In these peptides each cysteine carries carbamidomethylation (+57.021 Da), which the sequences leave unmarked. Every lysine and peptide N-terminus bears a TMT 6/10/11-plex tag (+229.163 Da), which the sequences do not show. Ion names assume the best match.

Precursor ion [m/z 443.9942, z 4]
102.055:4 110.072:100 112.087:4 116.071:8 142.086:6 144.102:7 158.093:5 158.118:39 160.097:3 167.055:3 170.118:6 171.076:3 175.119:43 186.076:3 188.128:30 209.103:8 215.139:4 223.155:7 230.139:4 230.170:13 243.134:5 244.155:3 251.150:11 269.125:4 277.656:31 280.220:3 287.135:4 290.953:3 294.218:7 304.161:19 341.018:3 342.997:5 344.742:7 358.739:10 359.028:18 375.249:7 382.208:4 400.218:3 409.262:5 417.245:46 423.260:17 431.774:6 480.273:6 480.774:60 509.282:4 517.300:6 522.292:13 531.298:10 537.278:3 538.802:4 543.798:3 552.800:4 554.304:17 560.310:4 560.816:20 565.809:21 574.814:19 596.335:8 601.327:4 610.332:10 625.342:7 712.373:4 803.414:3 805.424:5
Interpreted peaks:
y1 175.12
y2 304.16
y3 417.25
y4 554.30
y4 2+ 277.66
y5 625.34
y6 712.37
b1 2+ 294.22
b2 2+ 358.74
b3 2+ 423.26
b4 2+ 480.77
b5 2+ 531.30
b6 2+ 574.81
b7 2+ 610.33
y1-NH3 158.09
y2-NH3 287.14
y3-NH3 400.22
y4-NH3 537.28
b5-H2O 2+ 522.29
b6-H2O 2+ 565.81
b7-H2O 2+ 601.33
AH internal 209.10
LE-CO internal 215.14
HL-CO internal 223.16
LE internal 243.13
HL internal 251.15
imm E 102.06
imm H 110.07
imm R-NH3 112.09
cleaved tag 230.17
Likeliest peptide: KEQ[+0.9840]DTSAHLER
Conf.: confident, 98%
Modifications: deamidation on Q3
Mass error: +0.4 ppm
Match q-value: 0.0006
Neutral mass: 1771.948 Da
Residues whose order the peaks leave open: none

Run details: The sample comes from Mus musculus. Recorded for this sample: strain: C57BL/6 background; material: tibialis anterior muscle; health: mixed: healthy and Duchenne muscular dystrophy models; multiplexed genotypes: wild type, mdx, mdx52 (3 mice each); fraction: IEF fraction 67. Peptides were produced with trypsin as the protease. The peptide ions were fragmented by HCD; the mass spectrometer was Q Exactive.